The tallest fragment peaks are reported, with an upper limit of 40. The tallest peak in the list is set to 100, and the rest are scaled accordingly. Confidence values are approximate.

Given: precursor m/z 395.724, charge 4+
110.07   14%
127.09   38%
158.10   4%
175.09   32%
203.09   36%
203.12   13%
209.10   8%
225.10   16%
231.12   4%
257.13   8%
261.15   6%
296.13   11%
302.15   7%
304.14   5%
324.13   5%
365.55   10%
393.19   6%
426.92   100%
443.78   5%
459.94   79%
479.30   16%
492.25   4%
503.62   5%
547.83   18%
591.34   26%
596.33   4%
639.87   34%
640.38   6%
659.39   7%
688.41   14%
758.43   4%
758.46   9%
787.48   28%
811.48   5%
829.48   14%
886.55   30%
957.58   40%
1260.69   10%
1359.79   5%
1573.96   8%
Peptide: AMVPSHAVVARTVGGK
Certainty: very high
Calculated monoisotopic mass: 1578.8664 Da; Bonds covered: 10 of 15; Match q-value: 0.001; Source protein: Serotransferrin (TF, Q29443); Residues the ladder does not order: A10-V13, G14-K16
Assignments:
immonium H 110.07
a2 175.09
b2 203.09
int MV-CO 203.12
int HA 209.10
int SH 225.10
int MV 231.12
y3 261.15
int SHA 296.13
b3 302.15
y11^3 365.55
int PSHA 393.19
y13^3 426.92
y9^2 443.78
y14^3 459.94
y10^2 479.30
int PSHAV 492.25
y15^3 503.62
y11^2 547.83
y12^2 591.34
y13^2 639.87
y13^2 iso1 640.38
y7 688.41
y8 787.48
y9 886.55
y10 957.58
y14-H2O 1359.79

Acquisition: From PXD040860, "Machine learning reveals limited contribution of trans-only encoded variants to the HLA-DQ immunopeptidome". The sample under study is from Homo sapiens. Experimental condition: run type: fraction series; strain: IHW09043; material: HLA-homozygous B lymphoblastoid cells; medium: RPMI with 15% fetal bovine serum and sodium pyruvate; extract: HLA-DQ-bound peptides (SPVL3 antibody affinity eluate); fraction: RP-HPLC fraction 17. The samples were not digested with a protease. The mass spectrometer was TripleTOF 5600.